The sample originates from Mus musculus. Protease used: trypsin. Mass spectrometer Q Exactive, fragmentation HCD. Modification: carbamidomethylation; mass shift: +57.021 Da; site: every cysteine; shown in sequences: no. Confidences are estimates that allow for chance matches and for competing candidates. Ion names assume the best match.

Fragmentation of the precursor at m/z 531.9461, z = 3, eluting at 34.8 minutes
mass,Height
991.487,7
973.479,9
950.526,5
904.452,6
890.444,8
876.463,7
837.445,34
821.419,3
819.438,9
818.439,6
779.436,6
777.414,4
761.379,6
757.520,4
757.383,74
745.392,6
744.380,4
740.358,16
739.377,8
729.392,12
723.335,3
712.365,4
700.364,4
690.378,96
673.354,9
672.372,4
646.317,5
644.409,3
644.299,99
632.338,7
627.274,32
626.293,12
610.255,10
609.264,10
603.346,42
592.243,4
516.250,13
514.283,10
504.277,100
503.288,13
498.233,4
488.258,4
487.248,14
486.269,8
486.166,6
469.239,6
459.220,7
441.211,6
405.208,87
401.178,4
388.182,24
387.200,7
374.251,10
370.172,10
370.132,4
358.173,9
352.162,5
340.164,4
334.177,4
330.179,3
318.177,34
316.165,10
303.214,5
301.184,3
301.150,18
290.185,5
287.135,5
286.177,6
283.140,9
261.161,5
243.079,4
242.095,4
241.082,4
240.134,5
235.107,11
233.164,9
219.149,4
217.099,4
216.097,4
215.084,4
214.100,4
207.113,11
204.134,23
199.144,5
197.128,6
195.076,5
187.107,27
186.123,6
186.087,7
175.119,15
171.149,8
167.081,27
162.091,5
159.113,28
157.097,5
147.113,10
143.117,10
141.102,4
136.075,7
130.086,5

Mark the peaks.
mz,ion
147.11,y(1)+ +K
204.13,y(2)+ +G
318.18,y(3)+ +N
405.21,y(4)+ +S
504.28,y(5)+ +V
603.35,y(6)+ +V
690.38,y(7)+ +S
837.45,y(8)+ +F
950.53,y(9)+ +I
358.17,b(3)+ +KDN
459.22,b(4)+ +T
644.30,b(6)+ +GQ
757.38,b(7)+ +I
904.45,b(8)+ +F
991.49,b(9)+ +S
130.09,y(1)-NH3+
186.12,y(2)-H2O+
187.11,y(2)-NH3+
301.15,y(3)-NH3+
387.20,y(4)-H2O+
388.18,y(4)-NH3+
486.27,y(5)-H2O+
487.25,y(5)-NH3+
672.37,y(7)-H2O+
673.35,y(7)-NH3+
819.44,y(8)-H2O+
340.16,b(3)-H2O+
441.21,b(4)-H2O+
498.23,b(5)-H2O+
626.29,b(6)-H2O+
627.27,b(6)-NH3+
739.38,b(7)-H2O+
740.36,b(7)-NH3+
973.48,b(9)-H2O+
330.18,a(3)+
729.39,a(7)+
876.46,a(8)+
171.15,int VV-CO
186.09,int GQ
199.14,int VV
207.11,int FS-CO
216.10,int NT
217.10,int FS-H2O
233.16,int IF-CO
235.11,int FS
261.16,int IF
286.18,int SVV
287.14,int TGQ
316.17,int FSV-H2O
334.18,int FSV
401.18,int NTGQ

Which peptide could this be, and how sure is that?
KDNTGQIFSVVSNGK, 0.99